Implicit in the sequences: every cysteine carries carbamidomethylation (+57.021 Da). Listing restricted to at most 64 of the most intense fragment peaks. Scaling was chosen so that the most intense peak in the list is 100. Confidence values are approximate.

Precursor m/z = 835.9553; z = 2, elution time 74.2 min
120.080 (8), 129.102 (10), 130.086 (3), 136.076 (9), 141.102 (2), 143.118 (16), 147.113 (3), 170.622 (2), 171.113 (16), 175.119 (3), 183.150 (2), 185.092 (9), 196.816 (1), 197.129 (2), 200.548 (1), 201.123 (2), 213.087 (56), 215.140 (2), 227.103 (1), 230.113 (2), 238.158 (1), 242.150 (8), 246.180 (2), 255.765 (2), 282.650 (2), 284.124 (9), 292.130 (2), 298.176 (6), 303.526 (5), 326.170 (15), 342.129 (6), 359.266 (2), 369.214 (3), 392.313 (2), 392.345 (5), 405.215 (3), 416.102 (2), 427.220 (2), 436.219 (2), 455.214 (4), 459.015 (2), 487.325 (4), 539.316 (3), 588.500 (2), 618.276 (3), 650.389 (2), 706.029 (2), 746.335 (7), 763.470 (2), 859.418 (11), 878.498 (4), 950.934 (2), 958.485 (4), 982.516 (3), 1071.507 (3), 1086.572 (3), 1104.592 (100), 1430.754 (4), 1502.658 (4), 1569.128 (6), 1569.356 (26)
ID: GLAPDIPEDLYQLVK
Conf.: 99%
Other contenders: none found
Modifications: none; Molecular formula: C77H123N17O24; Monoisotopic mass: 1669.8927 Da; Mass error: +2.0 ppm; Intensity explained: 69%; Observed mass: 1669.896 Da; Stretches of unproven order: G1-L2, P4-I6, P7-E8
Labelled peaks: 1104.592 is y9 | 213.087 is internal PD | 143.118 is a2 | 171.113 is b2 | 326.170 is internal PDI | 129.102 is y1-H2O | 136.076 is Imm-Y | 284.124 is internal APD | 185.092 is internal PD-CO | 242.150 is b3 | 746.335 is internal PEDLYQ | 342.129 is internal PED | 487.325 is y4 | 455.214 is internal DIPE | 878.498 is y7 | 147.113 is y1 | 405.215 is internal LYQ | 618.276 is internal PEDLY | 130.086 is y1-NH3 | 763.470 is y6 | 650.389 is y5 | 359.266 is y3 | 436.219 is b5-H2O | 292.130 is internal YQ | 246.180 is y2 | 227.103 is internal PE

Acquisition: Species: Schistosoma mansoni. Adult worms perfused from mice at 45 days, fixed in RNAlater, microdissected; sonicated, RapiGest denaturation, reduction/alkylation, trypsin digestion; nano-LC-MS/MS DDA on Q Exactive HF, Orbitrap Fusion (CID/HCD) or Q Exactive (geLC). Recorded for this sample: material: esophageal fragment; time: adult, 45 days after mouse infection. Cleaved with trypsin.